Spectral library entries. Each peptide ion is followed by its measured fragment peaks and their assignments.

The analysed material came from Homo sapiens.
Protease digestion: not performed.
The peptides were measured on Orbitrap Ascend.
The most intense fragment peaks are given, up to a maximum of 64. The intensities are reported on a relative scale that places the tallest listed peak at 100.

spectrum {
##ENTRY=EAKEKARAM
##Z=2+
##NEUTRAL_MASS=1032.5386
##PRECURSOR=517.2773
129.102 8
221.084 3
377.196 1 (y3)
408.727 1 (y7-NH3 2+)
422.204 1
433.745 2 (b8-H2O 2+)
440.214 2 (b4-H2O)
448.235 5 (y4)
451.758 2
453.257 1
499.266 1
576.328 12 (y5)
687.366 1 (y6-H2O)
705.372 16 (y6)
833.472 15 (y7)
884.495 7 (b8)
904.503 11 (y8)
998.516 7
1015.536 100
1033.546 100 (precursor)
}
ID confidence: firm

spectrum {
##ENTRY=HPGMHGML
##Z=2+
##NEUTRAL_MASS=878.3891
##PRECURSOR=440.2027
110.071 35 (imm. H)
120.081 29
120.990 5
120.998 5
121.005 6
121.013 7
121.020 8
121.044 9
121.051 7
121.059 5
121.066 6
121.073 5
129.102 19
131.081 32
132.102 5 (y1)
136.076 10
143.118 5
159.077 7
173.129 10
182.081 5
187.108 20
228.098 14
235.119 9 (b2)
244.130 4
246.109 7
251.150 6
254.161 6
261.638 10
266.626 8
271.619 4 (b5-H2O 2+)
280.624 10 (b5 2+)
290.154 7
300.130 9 (b6-H2O 2+)
304.667 9
313.188 5
318.664 18
326.129 5 (GMH internal)
360.658 5
361.210 28
374.655 5 (b7 2+)
375.206 7
383.241 7
383.660 7
395.186 5 (a4)
422.223 5
423.180 8 (b4)
457.223 5 (y4)
480.202 7 (PGMHG internal)
505.241 9
522.267 91
560.243 4 (b5)
604.331 9
611.242 6 (PGMHGM internal)
617.260 62 (b6)
635.352 18
636.319 25
661.326 5
666.404 19
679.382 4
715.361 6
722.383 100
742.338 35 (y7)
749.407 10
878.522 6
}
ID confidence: firm

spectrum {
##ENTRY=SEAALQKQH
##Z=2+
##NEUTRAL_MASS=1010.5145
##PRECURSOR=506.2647
110.071 11 (imm. H)
112.885 4
127.511 4
129.103 4
147.483 4
149.045 11
154.050 4
156.077 15 (y1)
189.087 15 (a2)
195.248 4
217.082 17 (b2)
227.148 5
231.897 5
281.051 8
281.944 4
284.050 16
288.120 18 (b3)
302.060 6
305.501 5
342.111 4
362.709 8 (y6 2+)
398.729 2
400.986 8
416.039 7
418.035 18
419.995 10
540.292 17 (y4)
563.096 14
565.089 25
653.374 16 (y5)
724.410 12 (y6)
768.242 7
795.451 45 (y7)
802.965 29
856.452 9 (b8)
1011.524 100 (precursor)
}
ID confidence: firm